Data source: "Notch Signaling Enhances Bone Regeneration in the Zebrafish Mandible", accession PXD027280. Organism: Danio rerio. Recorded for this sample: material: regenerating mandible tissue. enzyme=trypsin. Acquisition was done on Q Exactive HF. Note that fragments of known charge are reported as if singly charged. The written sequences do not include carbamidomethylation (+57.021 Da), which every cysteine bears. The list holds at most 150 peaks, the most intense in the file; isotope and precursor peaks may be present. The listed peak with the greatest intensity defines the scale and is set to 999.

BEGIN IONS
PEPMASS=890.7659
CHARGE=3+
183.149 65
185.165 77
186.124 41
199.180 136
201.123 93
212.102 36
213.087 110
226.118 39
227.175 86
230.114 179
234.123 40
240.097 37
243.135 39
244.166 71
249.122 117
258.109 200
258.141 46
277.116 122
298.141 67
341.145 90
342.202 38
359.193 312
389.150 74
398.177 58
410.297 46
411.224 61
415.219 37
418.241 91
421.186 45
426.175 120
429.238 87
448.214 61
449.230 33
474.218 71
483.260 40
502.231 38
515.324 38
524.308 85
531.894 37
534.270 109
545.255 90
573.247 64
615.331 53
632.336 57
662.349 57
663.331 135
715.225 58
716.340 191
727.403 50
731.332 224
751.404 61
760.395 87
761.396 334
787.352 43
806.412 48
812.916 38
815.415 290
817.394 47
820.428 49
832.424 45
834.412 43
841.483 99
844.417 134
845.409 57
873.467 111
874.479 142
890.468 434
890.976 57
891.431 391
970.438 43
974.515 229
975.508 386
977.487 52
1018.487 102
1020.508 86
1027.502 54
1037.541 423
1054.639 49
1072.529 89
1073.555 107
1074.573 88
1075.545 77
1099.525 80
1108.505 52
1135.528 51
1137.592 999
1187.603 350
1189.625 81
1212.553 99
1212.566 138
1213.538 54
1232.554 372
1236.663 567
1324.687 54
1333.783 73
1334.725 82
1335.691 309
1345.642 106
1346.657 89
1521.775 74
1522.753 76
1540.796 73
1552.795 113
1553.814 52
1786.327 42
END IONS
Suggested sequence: VM[Oxidation]RPTDVPDQGLLCDLLWADPDK - 0.99
PTMs: oxidation on M2
Calculated mass: 2669.2829 Da
Precursor mass error: -2.6 ppm
Explained intensity: 19%
Bonds covered: 12 of 22
Observed mass: 2669.276 Da
Order not fixed by the main ion series: V1-D6, P8-D9, Q10-G11, D15-L16, P21-K23
Annotation:
359.193 y3
448.214 b8-NH3++
474.218 y4
545.255 y5
663.331 b12++
716.340 b6
731.332 y6
751.404 b7-CH4SO
815.415 b7
844.417 y7
1027.502 b9
1072.529 y9
1212.566 b11
1232.554 y10
1345.642 y11
1346.657 y11 isotope